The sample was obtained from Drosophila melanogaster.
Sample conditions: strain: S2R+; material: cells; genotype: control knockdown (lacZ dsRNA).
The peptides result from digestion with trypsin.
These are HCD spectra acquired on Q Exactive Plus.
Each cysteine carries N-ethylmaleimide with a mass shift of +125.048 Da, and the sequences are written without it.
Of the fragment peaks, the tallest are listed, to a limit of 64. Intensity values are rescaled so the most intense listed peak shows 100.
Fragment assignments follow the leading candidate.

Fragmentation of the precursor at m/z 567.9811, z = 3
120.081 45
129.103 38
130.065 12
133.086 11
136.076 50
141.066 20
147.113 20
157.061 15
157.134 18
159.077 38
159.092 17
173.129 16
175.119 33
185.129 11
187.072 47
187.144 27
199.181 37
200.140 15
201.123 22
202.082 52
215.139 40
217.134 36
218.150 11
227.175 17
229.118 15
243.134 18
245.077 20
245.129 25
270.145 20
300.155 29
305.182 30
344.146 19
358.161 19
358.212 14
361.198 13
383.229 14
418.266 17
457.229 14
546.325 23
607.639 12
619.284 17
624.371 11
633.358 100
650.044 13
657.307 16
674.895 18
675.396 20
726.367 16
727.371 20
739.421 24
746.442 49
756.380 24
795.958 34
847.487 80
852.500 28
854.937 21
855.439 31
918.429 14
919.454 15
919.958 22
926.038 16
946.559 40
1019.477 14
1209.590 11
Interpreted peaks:
633.358	y6
847.487	y8
746.442	y7
187.072	b2
946.559	y9
129.103	y1-H2O
159.077	a2
855.439	b8
305.182	y3
300.155	b3
756.380	b7
546.325	y5
201.123	y2-NH3
147.113	y1
344.146	internal-DEV
358.161	internal-LDE
418.266	y4
657.307	b6
200.140	y2-H2O
457.229	internal-LDEV
218.150	y2
Suggested sequence: GEILDEVVTLSQISAK, almost certain, 99%
Error: +1.1 ppm | Matched intensity: 43% | Cleavages seen: 12 of 15 | Order not fixed by the main ion series: G1-E2, L4-E6